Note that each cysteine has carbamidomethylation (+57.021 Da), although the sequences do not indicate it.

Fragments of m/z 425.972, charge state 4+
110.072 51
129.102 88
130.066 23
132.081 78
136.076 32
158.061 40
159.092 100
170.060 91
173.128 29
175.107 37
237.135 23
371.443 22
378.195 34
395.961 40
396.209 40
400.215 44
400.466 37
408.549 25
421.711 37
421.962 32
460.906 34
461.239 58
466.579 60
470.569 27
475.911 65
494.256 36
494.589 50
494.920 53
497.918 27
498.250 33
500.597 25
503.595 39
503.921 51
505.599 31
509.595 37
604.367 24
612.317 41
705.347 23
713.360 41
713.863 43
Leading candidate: WYKHVASPRYHTVG, probability 0.90
Modified residues: none | Molecular formula: C80H113N23O19 | Monoisotopic mass: 1699.8583 Da | Matched intensity: 36% | Measured neutral mass: 1699.859 Da
Explained peaks:
110.072 51 imm(H)
129.102 88 ?
130.066 23 ?
132.081 78 ?
136.076 32 imm(Y)
158.061 40 ?
159.092 100 imm(W)
170.060 91 ?
173.128 29 ?
175.107 37 y2
237.135 23 ?
371.443 22 ?
378.195 34 ?
395.961 40 ?
396.209 40 ?
400.215 44 ?
400.466 37 ?
408.549 25 y11^3
421.711 37 precursor-17^4
421.962 32 precursor-17^4 iso1
460.906 34 ?
461.239 58 ?
466.579 60 ?
470.569 27 ?
475.911 65 b11^3
494.256 36 y9^2
494.589 50 ?
494.920 53 ?
497.918 27 ?
498.250 33 ?
500.597 25 ?
503.595 39 ?
503.921 51 ?
505.599 31 y13^3
509.595 37 b12^3
604.367 24 ?
612.317 41 y11^2
705.347 23 ?
713.360 41 b11^2
713.863 43 b11^2 iso1

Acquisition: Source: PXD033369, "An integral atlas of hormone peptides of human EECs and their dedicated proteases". The sample was sourced from Homo sapiens. Human ileum-derived organoids with doxycycline-inducible NEUROG3 were differentiated into enteroendocrine cells to study prohormone processing. CRISPR-Cas9 knockouts of hormone-processing proteases (PCSK1, PCSK2, PCSK1/PCSK2, CPE, CPB1 and others) were compared with parental and wild-type sibling clones by peptidomics of intracellular lysates and stimulated secretomes, in technical triplicates. Conditions of this sample: genotype: CPE knockout. Sample preparation did not include digestion with a protease. MS/MS acquired on Orbitrap Exploris 480.